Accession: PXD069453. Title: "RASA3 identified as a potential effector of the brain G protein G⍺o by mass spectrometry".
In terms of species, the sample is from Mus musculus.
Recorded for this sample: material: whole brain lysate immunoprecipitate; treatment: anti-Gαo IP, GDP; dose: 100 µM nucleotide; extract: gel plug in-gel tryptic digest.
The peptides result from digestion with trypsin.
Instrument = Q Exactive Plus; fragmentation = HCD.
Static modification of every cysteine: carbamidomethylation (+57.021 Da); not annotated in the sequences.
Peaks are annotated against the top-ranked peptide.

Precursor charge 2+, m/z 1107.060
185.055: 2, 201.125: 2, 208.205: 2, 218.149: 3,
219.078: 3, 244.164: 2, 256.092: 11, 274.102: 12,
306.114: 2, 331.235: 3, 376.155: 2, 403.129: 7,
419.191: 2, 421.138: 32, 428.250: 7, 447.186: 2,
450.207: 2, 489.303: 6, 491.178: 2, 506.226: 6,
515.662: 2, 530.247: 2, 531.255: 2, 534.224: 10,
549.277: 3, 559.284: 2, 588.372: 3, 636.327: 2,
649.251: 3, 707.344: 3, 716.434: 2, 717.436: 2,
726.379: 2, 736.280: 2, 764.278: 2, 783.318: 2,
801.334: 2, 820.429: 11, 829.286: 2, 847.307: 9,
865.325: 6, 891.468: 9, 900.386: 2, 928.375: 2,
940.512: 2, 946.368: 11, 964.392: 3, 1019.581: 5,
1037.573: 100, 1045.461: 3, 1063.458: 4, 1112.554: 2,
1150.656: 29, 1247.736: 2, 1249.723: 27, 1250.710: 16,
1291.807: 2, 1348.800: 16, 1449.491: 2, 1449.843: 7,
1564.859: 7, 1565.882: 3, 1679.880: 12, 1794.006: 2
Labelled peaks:
218.15  y2
331.24  y3
489.30  y5
588.37  y6
716.43  y7
940.51  y9
1037.57  y10
1150.66  y11
1249.72  y12
1348.80  y13
1449.84  y14
1564.86  y15
1679.88  y16
274.10  b3
421.14  b4
534.22  b5
649.25  b6
764.28  b7
865.33  b8
964.39  b9
1063.46  b10
201.13  y2-17
185.06  b2-18
256.09  b3-18
403.13  b4-18
847.31  b8-18
946.37  b9-18
1045.46  b10-18
506.23  a5
736.28  a7
219.08  AM(+15.99) internal
306.11  SAM(+15.99) internal
376.16  M(+15.99)ID internal
450.21  PSHQ internal
491.18  M(+15.99)IDD internal
549.28  PSHQV internal
Proposed sequence: DSAM(+15.99)IDDTVVIPSHQVSALAK (confident, 99%)
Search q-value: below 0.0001
Precursor neutral mass: 2212.105 Da
Order not shown by the fragments: D1-A3, S13-H14, S17-A18, A20-K21